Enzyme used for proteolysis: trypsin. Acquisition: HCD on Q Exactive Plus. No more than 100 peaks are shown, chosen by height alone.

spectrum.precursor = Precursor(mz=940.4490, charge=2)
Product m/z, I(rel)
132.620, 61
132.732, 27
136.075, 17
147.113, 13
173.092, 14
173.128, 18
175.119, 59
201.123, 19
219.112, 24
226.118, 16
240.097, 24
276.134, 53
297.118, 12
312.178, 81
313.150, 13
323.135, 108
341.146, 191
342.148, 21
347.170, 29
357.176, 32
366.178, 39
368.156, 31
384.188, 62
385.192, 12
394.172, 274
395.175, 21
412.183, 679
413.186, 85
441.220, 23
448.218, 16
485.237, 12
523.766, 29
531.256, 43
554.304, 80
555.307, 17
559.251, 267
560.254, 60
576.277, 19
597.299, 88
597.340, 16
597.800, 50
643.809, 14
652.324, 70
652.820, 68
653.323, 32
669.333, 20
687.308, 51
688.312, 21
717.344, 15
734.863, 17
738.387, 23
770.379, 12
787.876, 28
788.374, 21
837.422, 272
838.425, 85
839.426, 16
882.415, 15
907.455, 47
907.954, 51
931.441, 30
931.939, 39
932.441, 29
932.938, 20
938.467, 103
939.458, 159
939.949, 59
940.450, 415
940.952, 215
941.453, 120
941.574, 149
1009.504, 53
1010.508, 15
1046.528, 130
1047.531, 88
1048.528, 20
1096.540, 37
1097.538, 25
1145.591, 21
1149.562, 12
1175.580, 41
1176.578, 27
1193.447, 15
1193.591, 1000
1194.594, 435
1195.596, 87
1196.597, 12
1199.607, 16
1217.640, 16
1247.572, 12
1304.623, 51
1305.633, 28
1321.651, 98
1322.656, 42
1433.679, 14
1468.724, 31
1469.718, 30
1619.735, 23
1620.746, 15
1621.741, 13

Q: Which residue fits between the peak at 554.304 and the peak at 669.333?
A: Gap of 115.029 observed, consistent with residue mass 115.027 for aspartate (D).

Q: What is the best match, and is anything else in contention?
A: (pyro)-QQTAFQPSATPADLEHR
Assignment confidence: near certain

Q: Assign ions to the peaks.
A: y1 (175.119); y2 (312.178); y3 (441.220); y4 (554.304); y5 (669.333); y7 (837.422); y8 (938.467); y9 (1009.504); y10 (1096.540); y11 (1193.591); y11++ (597.299); y12 (1321.651); y13 (1468.724); y13++ (734.863); y14++ (770.379); b2 (240.097); b3 (341.146); b4 (412.183); b5 (559.251); b6 (687.308); y11-H2O (1175.580); y12-NH3 (1304.623); y12-H2O++ (652.324); b3-H2O (323.135); b4-H2O (394.172); a3 (313.150); a4 (384.188); a5 (531.256); p-H2O++ (931.441); p-NH3++ (931.939); p++ (940.450); TA internal (173.092); AF internal (219.112); QP internal (226.118); FQ internal (276.134); AFQ internal (347.170); PSAT internal (357.176); QTAF internal (448.218); b3 isotope (342.148); a4 isotope (385.192); b4-H2O isotope (395.175); b4 isotope (413.186); y4 isotope (555.307); b5 isotope (560.254); y11++ isotope (597.800); y12-H2O++ isotope (652.820); y12-H2O++ 2nd isotope (653.323); b6 isotope (688.312); y7 isotope (838.425); y7 2nd isotope (839.426); p-NH3++ isotope (932.441); p-NH3++ 2nd isotope (932.938); p++ isotope (940.952); p++ 2nd isotope (941.453); y9 isotope (1010.508); y10 isotope (1097.538); y11-H2O isotope (1176.578); y11 isotope (1194.594); y11 2nd isotope (1195.596); y11 3rd isotope (1196.597); y12-NH3 isotope (1305.633); y12 isotope (1322.656); y13 isotope (1469.718)

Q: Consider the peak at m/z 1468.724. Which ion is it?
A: Peak at m/z 1468.724, assigned y13: the last 13 residues (FQPSATPADLEHR), charge 1+.